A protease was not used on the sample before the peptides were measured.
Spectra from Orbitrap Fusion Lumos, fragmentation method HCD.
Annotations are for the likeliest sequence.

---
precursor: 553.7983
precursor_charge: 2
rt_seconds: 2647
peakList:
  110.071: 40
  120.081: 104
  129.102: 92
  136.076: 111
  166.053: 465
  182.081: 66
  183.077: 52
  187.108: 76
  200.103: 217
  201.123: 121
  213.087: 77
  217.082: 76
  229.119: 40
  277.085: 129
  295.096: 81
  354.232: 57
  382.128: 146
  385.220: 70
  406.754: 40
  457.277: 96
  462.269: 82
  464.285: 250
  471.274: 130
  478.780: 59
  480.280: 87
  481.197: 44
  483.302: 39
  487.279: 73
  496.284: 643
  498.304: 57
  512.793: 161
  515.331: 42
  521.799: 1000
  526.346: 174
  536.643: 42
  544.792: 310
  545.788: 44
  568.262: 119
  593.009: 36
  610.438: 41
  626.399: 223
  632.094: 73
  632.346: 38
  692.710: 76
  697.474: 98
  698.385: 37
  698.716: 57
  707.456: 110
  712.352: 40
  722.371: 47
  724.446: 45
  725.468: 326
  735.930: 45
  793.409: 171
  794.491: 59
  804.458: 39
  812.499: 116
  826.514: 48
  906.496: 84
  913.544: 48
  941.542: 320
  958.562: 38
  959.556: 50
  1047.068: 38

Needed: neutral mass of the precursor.
1105.582 Da, obtained as 2 × (m/z − 1.00728).

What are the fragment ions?
166.053 is y1 +M[Oxidation]; 295.096 is y2 +E; 382.128 is y3 +S; 481.197 is y4 +V; 722.371 is y6 +LK; 496.284 is y8²⁺ +LR; 229.119 is b2 +DL; 385.220 is b3 +R; 498.304 is b4 +L; 626.399 is b5 +K; 725.468 is b6 +V; 812.499 is b7 +S; 406.754 is b7²⁺; 941.542 is b8 +E; 471.274 is b8²⁺; 277.085 is y2-H2O; 464.285 is y8-CH4SO²⁺; 487.279 is y8-H2O²⁺; 707.456 is b6-H2O; 354.232 is b6-H2O²⁺; 794.491 is b7-H2O; 462.269 is b8-H2O²⁺; 201.123 is a2; 697.474 is a6; 913.544 is a8; 521.799 is prec-CH4SO²⁺; 544.792 is prec-H2O²⁺; 187.108 is VS internal; 217.082 is SE internal

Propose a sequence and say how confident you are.
DLRLKVSEM[Oxidation], 99%

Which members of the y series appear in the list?
y1, y2, y3, y4, y6 and y8.